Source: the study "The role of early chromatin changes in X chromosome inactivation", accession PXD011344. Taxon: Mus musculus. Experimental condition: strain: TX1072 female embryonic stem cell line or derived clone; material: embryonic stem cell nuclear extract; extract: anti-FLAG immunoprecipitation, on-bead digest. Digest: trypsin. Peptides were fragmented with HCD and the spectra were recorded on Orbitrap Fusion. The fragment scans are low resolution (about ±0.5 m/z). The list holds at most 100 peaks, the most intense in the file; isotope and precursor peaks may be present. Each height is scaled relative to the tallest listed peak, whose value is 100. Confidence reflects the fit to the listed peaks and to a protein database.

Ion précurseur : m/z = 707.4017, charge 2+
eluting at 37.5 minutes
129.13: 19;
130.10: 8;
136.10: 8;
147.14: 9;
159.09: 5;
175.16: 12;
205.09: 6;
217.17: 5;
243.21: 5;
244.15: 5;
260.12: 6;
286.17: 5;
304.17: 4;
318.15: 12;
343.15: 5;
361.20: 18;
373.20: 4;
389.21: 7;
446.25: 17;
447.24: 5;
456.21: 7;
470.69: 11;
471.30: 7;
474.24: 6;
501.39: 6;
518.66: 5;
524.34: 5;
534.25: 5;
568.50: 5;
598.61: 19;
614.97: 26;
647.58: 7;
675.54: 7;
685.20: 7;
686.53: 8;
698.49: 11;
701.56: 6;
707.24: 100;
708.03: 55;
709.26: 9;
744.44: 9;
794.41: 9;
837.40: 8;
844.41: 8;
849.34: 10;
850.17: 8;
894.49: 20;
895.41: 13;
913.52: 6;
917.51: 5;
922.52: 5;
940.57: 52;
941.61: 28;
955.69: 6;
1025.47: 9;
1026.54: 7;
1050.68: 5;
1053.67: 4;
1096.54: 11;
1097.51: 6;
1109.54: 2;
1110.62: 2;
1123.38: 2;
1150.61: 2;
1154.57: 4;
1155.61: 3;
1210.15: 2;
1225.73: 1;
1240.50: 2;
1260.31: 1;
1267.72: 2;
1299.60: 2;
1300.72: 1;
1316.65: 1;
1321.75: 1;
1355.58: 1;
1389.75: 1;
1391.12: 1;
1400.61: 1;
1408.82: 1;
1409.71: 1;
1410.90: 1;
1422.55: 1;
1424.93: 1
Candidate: TSDGIPVKDLQLK, 0.99
Mods: none | Elemental formula: C62H108N16O21 | Explained intensity: 32% | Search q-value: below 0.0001 | From protein: RNA binding motif protein 6 (Rbm6, S4R1W5) | Position in protein: 478-490 | Organism: Mus musculus | Order taken from the database: T1-S2, P6-V7, K8-D9, L10-Q11
Fragment annotation: y1 at 147.14, y2 at 260.12, y4 at 501.39, y6 at 744.44, y6^2 at 373.20, y8 at 940.57, y9 at 1053.67, y10 at 1110.62, y11 at 1225.73, b3 at 304.17, b4 at 361.20, b5 at 474.24, b9 at 913.52, b11 at 1154.57, b12 at 1267.72, y1-18 at 129.13, y2-17 at 243.21, y8-18 at 922.52, b3-18 at 286.17, b4-18 at 343.15, b5-18 at 456.21, a5 at 446.25, precursor-18^2 at 698.49, y8 M+1 at 941.61, b11 M+1 at 1155.61